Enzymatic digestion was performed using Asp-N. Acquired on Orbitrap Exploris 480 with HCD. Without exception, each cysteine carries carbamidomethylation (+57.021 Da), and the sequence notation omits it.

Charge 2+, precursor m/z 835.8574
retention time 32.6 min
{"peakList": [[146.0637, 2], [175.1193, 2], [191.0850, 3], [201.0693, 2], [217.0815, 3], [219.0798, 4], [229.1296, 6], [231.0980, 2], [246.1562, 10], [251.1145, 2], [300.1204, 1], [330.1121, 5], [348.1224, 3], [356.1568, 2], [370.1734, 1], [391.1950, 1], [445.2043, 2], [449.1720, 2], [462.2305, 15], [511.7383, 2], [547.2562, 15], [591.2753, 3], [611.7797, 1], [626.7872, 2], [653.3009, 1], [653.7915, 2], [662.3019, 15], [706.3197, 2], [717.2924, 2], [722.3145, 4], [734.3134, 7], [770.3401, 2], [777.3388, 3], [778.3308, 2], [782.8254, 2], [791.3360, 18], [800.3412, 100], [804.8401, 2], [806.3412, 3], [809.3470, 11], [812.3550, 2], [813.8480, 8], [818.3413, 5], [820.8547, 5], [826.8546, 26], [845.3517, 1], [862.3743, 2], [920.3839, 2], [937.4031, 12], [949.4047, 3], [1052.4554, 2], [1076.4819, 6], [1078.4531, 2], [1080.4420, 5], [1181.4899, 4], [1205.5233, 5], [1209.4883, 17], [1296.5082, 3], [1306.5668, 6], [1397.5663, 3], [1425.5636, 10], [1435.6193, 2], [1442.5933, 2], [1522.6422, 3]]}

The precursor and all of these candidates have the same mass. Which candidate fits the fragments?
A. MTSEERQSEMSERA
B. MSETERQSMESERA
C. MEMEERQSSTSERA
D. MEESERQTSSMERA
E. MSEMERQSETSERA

B.

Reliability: firm
Interpreted peaks:
* 246.1562 = y2
* 462.2305 = y4
* 591.2753 = y5
* 722.3145 = y6
* 809.3470 = y7
* 937.4031 = y8
* 547.2562 = y9^2
* 611.7797 = y10^2
* 662.3019 = y11^2
* 770.3401 = y13^2
* 219.0798 = b2
* 348.1224 = b3
* 449.1720 = b4
* 734.3134 = b6
* 862.3743 = b7
* 949.4047 = b8
* 1080.4420 = b9
* 1209.4883 = b10
* 1425.5636 = b12
* 791.3360 = b13^2
* 229.1296 = y2-NH3
* 445.2043 = y4-NH3
* 920.3839 = y8-NH3
* 1076.4819 = y9-NH3
* 1205.5233 = y10-NH3
* 1306.5668 = y11-NH3
* 653.3009 = y11-H2O^2
* 653.7915 = y11-NH3^2
* 1435.6193 = y12-NH3
* 1522.6422 = y13-NH3
* 201.0693 = b2-H2O
* 330.1121 = b3-H2O
* 717.2924 = b6-NH3
* 845.3517 = b7-NH3
* 782.8254 = b13-NH3^2
* 191.0850 = a2
* 706.3197 = a6
* 1052.4554 = a9
* 1181.4899 = a10
* 1397.5663 = a12
* 826.8546 = p-H2O^2
* 217.0815 = SE internal
* 231.0980 = ET internal